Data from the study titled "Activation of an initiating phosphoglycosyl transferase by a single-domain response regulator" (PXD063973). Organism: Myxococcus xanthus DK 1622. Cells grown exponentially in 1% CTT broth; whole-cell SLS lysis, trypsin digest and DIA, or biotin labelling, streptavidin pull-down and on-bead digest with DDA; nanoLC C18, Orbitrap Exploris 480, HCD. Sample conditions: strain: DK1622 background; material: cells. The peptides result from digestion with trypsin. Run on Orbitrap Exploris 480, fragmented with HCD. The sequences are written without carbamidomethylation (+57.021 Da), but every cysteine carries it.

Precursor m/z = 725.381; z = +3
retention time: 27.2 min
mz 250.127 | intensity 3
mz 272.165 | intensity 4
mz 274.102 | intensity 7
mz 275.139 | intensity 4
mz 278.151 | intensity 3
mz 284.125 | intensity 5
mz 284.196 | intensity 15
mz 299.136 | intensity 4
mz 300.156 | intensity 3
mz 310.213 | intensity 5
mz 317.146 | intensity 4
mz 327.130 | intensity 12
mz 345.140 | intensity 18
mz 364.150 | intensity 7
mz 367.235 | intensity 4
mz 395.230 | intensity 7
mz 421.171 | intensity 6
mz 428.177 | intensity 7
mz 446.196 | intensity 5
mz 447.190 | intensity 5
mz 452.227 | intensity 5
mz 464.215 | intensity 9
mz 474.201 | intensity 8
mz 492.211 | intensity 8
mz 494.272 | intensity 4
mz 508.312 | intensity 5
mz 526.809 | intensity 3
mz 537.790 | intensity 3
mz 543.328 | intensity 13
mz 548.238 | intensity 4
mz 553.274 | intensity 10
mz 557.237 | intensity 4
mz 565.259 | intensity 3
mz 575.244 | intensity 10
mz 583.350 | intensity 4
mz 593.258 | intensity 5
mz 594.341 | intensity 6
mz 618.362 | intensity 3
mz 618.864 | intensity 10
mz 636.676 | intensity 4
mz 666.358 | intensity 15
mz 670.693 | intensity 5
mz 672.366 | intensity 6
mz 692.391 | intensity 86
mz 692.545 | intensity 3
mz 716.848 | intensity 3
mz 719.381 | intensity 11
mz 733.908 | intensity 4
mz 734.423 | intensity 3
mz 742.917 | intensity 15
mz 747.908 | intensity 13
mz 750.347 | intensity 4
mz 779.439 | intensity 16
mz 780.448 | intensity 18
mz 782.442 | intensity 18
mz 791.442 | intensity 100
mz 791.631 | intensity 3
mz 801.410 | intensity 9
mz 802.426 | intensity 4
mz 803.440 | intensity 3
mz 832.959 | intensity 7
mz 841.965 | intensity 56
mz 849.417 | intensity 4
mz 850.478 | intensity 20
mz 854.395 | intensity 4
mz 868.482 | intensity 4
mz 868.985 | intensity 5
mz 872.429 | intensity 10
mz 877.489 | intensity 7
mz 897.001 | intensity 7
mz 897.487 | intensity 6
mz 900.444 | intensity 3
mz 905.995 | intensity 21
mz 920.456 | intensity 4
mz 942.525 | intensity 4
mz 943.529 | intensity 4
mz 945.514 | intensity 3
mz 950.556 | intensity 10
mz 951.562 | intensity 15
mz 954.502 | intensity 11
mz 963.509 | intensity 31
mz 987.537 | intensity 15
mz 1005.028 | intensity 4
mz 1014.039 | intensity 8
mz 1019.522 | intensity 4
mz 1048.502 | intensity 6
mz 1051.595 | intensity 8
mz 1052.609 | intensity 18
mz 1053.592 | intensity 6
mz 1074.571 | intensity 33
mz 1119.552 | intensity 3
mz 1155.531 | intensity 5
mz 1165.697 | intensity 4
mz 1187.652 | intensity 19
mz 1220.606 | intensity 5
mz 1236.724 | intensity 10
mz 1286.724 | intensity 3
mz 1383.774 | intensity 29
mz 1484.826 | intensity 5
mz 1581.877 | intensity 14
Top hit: FTDGATPTPVISHAILTYNR [high]
Explained intensity: 67%
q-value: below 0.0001
Taxon: Myxococcus xanthus
Precursor neutral mass: 2173.121 Da
Ion assignments: 274.10 -> internal TDG, 300.16 -> internal TPT, 310.21 -> internal PVI, 345.14 -> internal TDGA, 364.15 -> b3, 395.23 -> internal PTPV, 421.17 -> b4, 452.23 -> y3, 464.22 -> a5, 474.20 -> b5-H2O, 492.21 -> b5, 494.27 -> y8^2, 508.31 -> internal PTPVI, 537.79 -> y9^2, 553.27 -> y4, 565.26 -> a6, 575.24 -> b6-H2O, 593.26 -> b6, 666.36 -> y5, 692.39 -> y12^2, 719.38 -> parent-H2O^3, 733.91 -> y13-H2O^2, 742.92 -> y13^2, 779.44 -> y6, 782.44 -> y14-H2O^2, 791.44 -> y14^2, 802.43 -> b16-H2O^2, 832.96 -> y15-H2O^2, 841.97 -> y15^2, 850.48 -> y7, 868.48 -> y16-H2O^2, 868.99 -> y16-H2O^2 M+1, 877.49 -> y16^2, 897.49 -> y17-NH3^2, 906.00 -> y17^2, 954.50 -> y18-H2O^2, 963.51 -> y18^2, 987.54 -> y8, 1005.03 -> y19-H2O^2, 1014.04 -> y19^2, 1074.57 -> y9, 1187.65 -> y10, 1286.72 -> y11, 1383.77 -> y12, 1484.83 -> y13, 1581.88 -> y14